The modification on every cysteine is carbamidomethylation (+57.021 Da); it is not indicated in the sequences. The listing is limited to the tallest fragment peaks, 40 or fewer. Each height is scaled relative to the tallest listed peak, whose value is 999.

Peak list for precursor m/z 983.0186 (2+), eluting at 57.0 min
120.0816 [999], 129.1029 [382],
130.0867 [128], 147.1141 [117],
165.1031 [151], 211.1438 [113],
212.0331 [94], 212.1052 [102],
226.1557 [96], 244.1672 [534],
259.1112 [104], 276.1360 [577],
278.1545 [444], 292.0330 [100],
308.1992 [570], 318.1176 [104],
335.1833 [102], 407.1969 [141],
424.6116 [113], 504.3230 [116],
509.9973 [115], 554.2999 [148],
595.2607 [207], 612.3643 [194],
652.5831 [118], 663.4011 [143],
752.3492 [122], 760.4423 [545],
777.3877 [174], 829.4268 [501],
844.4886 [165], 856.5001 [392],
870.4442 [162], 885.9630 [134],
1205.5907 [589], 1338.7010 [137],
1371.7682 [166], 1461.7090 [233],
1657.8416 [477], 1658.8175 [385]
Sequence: PPLPVGAQPLATVEGMEMK
How sure: highly likely, 90%
Chemical formula: C87H145N21O26S2
Precursor error: +5.9 ppm
Bond coverage: 8 of 18
Protein match: Inositol polyphosphate 5-phosphatase OCRL (OCRL, Q01968)
Position in protein: 3-21
Protein's organism: Homo sapiens
Order not fixed by the main ion series: P4-V5, G6-Q8, P9-E14, G15-M16
Ions assigned: 129.1029 y1-H2O, 130.0867 y1-NH3, 147.1141 y1, 211.1438 internal PL, 278.1545 y2, 308.1992 b3, 407.1969 y3, 504.3230 b5, 595.2607 y5, 760.4423 b8, 829.4268 y16(2+), 885.9630 y17(2+), 1205.5907 y11, 1461.7090 y14, 1657.8416 y16

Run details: Material from Homo sapiens was analysed. Fragmentation was carried out by HCD.